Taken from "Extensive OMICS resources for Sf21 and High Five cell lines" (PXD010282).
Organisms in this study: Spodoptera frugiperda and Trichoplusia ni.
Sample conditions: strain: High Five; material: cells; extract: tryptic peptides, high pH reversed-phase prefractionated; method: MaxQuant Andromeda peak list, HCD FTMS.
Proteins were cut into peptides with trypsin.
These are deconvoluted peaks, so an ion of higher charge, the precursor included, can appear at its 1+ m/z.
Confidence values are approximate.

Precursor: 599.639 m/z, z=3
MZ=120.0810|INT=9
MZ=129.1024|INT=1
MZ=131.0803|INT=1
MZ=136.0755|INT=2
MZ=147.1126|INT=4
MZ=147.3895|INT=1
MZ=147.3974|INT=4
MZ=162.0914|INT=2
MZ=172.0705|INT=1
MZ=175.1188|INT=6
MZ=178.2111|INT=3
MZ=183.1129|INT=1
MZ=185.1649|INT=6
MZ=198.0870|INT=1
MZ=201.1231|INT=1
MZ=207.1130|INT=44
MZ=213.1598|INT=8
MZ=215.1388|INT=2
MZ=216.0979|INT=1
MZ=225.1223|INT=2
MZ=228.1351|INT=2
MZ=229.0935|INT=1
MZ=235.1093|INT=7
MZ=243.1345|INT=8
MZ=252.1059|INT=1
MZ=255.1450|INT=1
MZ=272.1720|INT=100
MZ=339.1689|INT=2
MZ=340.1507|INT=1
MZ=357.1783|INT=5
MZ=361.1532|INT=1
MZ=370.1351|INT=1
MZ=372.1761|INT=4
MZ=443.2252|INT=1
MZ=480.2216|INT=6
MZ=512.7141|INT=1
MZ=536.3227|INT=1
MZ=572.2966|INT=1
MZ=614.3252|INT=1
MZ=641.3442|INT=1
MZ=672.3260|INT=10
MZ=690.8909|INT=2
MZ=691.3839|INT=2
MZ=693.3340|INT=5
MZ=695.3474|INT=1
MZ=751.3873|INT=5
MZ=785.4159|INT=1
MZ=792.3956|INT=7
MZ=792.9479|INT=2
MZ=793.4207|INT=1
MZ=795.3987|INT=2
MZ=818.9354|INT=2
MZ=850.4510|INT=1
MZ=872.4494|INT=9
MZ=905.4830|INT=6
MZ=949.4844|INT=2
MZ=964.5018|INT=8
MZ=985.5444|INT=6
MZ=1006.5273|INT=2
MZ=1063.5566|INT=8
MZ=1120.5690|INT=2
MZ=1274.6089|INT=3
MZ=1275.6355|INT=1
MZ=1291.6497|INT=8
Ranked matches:
* SFGNNTLVNVHNIDPR (99%)
Calculated monoisotopic mass: 1795.8965 Da
Matched intensity: 64%
Bond coverage: 8 of 15
From protein: UPF0505 protein C16orf62 isoform X1 (LOC113506992, A0A7E5WZI7)
Species: Trichoplusia ni
Neutral mass: 1795.895 Da
Order not fixed by the main ion series: S1-F2, G3-L7, N12-D14
Explained peaks:
mz,ion
120.0810,Imm-F
172.0705,int GN
175.1188,y1
185.1649,int LV-CO
198.0870,int NT-H2O
207.1130,a2
213.1598,int LV
215.1388,int TL
216.0979,int NT
228.1351,int NI
229.0935,int NN
235.1093,b2
255.1450,y2-NH3
272.1720,y2
443.2252,int NNTL
480.2216,int HNID
614.3252,y5
751.3873,y6
850.4510,y7
964.5018,y8
1063.5566,y9